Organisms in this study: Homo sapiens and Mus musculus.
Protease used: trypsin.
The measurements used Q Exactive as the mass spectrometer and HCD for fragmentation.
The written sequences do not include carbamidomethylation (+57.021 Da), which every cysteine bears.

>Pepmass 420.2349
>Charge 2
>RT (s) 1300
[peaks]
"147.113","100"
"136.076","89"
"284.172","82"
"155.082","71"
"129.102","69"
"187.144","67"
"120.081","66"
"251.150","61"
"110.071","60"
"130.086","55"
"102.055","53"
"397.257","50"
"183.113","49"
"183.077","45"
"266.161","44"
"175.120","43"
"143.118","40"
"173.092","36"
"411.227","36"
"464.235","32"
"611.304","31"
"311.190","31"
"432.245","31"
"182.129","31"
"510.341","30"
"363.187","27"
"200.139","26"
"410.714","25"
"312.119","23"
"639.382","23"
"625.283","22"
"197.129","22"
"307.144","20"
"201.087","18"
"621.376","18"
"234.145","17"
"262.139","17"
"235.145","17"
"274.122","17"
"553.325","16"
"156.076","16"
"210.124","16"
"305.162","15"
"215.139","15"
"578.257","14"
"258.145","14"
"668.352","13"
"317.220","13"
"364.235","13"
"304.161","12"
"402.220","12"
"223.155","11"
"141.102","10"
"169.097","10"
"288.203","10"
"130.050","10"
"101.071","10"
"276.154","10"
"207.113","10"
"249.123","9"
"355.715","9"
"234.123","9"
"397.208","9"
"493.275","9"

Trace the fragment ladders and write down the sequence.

The precursor is at m/z 420.2349, its charge is 2+, and its neutral mass is 838.455 Da.

y ions read from the C-terminal end; the starting point is water plus a proton (19.018):
y1 147.113: +128.095 = K
y2 284.172: +137.059 = H
y3 397.257: +113.085 = L/I
y4 510.341: +113.084 = L/I
y5 639.382: +129.041 = E
Between the last y ion and the whole peptide (MH+): 200.08 = a gap that could be A + E

Reading, N- to C-terminus: {200.08}ELLHK (unresolved stretches are given as masses). L = Leu or Ile.

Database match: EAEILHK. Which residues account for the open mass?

EA accounts for the 200.08 gap (calc. 200.080).
Its calculated mass is 838.455 Da, and the precursor gives 838.455.

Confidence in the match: 99%
Ion assignments: 102.055 -> a1 | 110.071 -> imm(H) | 129.102 -> y1-H2O | 130.086 -> y1-NH3 | 147.113 -> y1 | 173.092 -> a2 | 183.077 -> b2-H2O | 201.087 -> b2 | 266.161 -> y2-H2O | 284.172 -> y2 | 311.190 -> y5-H2O 2+ | 312.119 -> b3-H2O | 355.715 -> y6 2+ | 364.235 -> internal ILH | 397.257 -> y3 | 411.227 -> precursor-H2O 2+ | 493.275 -> internal EILH | 510.341 -> y4 | 621.376 -> y5-H2O | 639.382 -> y5